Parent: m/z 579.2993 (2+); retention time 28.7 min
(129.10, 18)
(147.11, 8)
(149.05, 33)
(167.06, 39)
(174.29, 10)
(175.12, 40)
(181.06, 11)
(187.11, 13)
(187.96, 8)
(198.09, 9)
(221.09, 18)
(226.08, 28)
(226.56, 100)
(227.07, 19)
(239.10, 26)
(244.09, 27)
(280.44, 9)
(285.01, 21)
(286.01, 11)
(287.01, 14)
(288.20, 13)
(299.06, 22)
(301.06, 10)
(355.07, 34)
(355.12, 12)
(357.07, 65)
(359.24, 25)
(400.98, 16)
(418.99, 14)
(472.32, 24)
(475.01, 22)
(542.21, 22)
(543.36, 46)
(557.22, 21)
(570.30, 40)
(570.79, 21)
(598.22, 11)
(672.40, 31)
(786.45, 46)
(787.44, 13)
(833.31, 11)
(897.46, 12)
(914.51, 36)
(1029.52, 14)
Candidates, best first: {"QDQNEALAIR": "95%", "QDQNEALALR": "5%"}
Modifications: none
Calculated mass: 1156.5836 Da
Matched intensity: 41%
Backbone bonds with an ion: 9 of 9
Peak annotations (best match): 175.12 -> y1 | 226.08 -> b2-H2O | 227.07 -> b2-NH3 | 244.09 -> b2 | 288.20 -> y2 | 355.12 -> b3-NH3 | 359.24 -> y3 | 472.32 -> y4 | 543.36 -> y5 | 570.30 -> precursor-H2O++ | 570.79 -> precursor-NH3++ | 598.22 -> b5-NH3 | 672.40 -> y6 | 786.45 -> y7 | 914.51 -> y8 | 1029.52 -> y9

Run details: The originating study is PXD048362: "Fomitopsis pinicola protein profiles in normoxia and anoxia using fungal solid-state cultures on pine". Biological source: Fomitopsis pinicola. Peptides were produced with trypsin as the protease. The experiment used Orbitrap Exploris 480 as its mass spectrometer.